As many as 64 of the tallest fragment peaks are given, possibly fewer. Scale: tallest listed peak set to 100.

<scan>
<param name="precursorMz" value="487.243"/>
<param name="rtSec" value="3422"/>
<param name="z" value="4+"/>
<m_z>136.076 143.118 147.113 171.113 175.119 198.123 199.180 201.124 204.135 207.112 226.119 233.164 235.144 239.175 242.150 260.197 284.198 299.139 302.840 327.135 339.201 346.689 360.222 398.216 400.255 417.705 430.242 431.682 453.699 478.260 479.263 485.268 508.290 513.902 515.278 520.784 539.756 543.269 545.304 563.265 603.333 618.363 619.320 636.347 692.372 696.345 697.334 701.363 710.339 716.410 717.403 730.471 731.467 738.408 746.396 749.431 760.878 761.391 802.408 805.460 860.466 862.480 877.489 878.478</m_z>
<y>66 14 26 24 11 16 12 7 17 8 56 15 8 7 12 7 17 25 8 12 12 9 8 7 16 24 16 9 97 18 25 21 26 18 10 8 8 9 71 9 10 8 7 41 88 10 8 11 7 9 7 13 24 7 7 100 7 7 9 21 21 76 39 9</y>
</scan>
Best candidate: YYVTIIDAPGHRDFIK plus a calcium ion in place of two protons (+37.947 Da), site not determined
Estimated probability: 0.40
Measured neutral mass: 1944.943 Da
Fragment annotation: 136.08 (Y immonium) | 147.11 (y1) | 204.14 (y3(2+)) | 260.20 (y2) | 299.14 (a2) | 327.14 (b2) | 485.27 (y8(2+)) | 513.90 (b13(3+)) | 520.78 (y9(2+)) | 760.88 (y13(2+))

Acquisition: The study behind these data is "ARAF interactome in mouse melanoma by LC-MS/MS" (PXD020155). In terms of species, the sample is from Mus musculus. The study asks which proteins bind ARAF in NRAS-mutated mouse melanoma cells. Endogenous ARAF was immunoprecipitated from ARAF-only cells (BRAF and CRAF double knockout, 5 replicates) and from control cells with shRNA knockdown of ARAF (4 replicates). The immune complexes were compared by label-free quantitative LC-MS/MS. Experimental condition: strain: NRAS-mutated mouse melanoma cells; material: cultured melanoma cells; medium: HAM F-12 with 10% fetal bovine serum; extract: anti-ARAF immunoprecipitation, on-bead tryptic digest. The sample was digested using trypsin. The peptide ions were fragmented by HCD; the mass spectrometer was Q Exactive HF-X.